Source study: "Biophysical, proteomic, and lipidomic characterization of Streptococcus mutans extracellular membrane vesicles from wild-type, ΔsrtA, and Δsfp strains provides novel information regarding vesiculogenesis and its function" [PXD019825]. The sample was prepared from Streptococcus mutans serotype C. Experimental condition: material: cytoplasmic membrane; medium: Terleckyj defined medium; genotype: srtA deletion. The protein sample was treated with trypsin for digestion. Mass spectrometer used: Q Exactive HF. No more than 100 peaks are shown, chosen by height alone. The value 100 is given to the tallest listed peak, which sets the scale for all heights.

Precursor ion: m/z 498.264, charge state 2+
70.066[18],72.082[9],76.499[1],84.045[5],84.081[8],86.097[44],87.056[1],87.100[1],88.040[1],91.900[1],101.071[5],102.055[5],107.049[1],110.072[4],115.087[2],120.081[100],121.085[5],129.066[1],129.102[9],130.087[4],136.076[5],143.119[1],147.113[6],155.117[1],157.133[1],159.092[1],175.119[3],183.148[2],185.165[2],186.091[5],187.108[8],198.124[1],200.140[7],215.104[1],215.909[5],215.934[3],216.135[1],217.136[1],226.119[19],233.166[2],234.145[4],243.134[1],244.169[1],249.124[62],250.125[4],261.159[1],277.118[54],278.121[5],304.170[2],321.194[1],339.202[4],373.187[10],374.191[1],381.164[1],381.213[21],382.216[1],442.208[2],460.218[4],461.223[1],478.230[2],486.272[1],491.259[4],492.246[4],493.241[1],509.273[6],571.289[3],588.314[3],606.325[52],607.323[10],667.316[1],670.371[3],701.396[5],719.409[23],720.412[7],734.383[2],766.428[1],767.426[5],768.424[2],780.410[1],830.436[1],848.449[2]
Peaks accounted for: {"70.066": "Imm-P", "84.045": "Imm-E-H2O", "84.081": "Imm-K-NH3", "86.097": "Imm-L/I", "87.100": "Imm-L/I iso1", "101.071": "Imm-Q", "102.055": "Imm-E", "120.081": "Imm-F", "121.085": "Imm-F iso1", "129.102": "y1-H2O", "130.087": "y1-NH3", "147.113": "y1", "198.124": "internal PQ-CO", "216.135": "y2-H2O", "226.119": "internal PQ", "234.145": "y2", "243.134": "internal EL", "249.124": "a2", "250.125": "a2 iso1", "277.118": "b2", "278.121": "b2 iso1", "339.202": "internal LPQ", "373.187": "internal PQF", "374.191": "internal PQF iso1", "381.213": "y3", "382.216": "y3 iso1", "460.218": "internal PQFS", "461.223": "internal PQFS iso1", "486.272": "internal LPQF", "491.259": "y4-H2O", "492.246": "y4-NH3", "509.273": "y4", "588.314": "y5-H2O", "606.325": "y5", "607.323": "y5 iso1", "701.396": "y6-H2O", "719.409": "y6", "720.412": "y6 iso1", "830.436": "y7-H2O", "848.449": "y7"}
Rank 1: FELPQFSK (99%)
Modified residues: none
Chemical formula: C48H70N10O13
Intensity explained: 84%
Bond coverage: 7 of 7
From protein: ATP-dependent helicase/nuclease subunit A (addA, Q8DT76)
Protein's organism: Streptococcus mutans
Neutral mass: 994.513 Da
Order not shown by the fragments: none